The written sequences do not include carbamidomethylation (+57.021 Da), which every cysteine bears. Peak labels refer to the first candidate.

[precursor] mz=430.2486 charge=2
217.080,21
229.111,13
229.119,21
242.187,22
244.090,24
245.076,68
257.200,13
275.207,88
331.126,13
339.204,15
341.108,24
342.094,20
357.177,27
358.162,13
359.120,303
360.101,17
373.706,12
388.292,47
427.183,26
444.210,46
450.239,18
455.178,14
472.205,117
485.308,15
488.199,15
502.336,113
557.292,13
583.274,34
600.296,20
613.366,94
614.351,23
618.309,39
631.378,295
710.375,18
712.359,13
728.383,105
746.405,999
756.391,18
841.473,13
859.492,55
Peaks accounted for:
- y2 +KK, 275.207
- y3 +L, 388.292
- y4 +N, 502.336
- y5 +E, 631.378
- y6 +D, 746.405
- y6^2+, 373.706
- b2 +ID, 229.119
- b3 +E, 358.162
- b4 +N, 472.205
- y2-H2O, 257.200
- y4-NH3, 485.308
- y5-H2O, 613.366
- y5-NH3, 614.351
- b4-NH3, 455.178
- a4, 444.210
- precursor, 859.492
- internal DE-CO, 217.080
- internal LK, 242.187
- internal DE, 245.076
- internal DEN-H2O, 341.108
- internal ENL, 357.177
- internal DEN, 359.120
Possible sequences:
- IDENLKK (0.99)
Calculated mass: 858.4811 Da; Cleavages seen: 5 of 6; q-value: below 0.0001; Protein match: Isocitrate dehydrogenase [NADP] (CCNA_02607, A0A0H3C9I5); Protein positions: 394-400; Organism: Caulobacter vibrioides; Neutral mass: 858.483 Da; Order taken from the database: none

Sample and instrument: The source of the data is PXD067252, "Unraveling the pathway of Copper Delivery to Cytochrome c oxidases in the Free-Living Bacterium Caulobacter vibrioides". Sample species: Caulobacter vibrioides NA1000. The digesting enzyme was trypsin. The spectra were recorded on timsTOF Pro.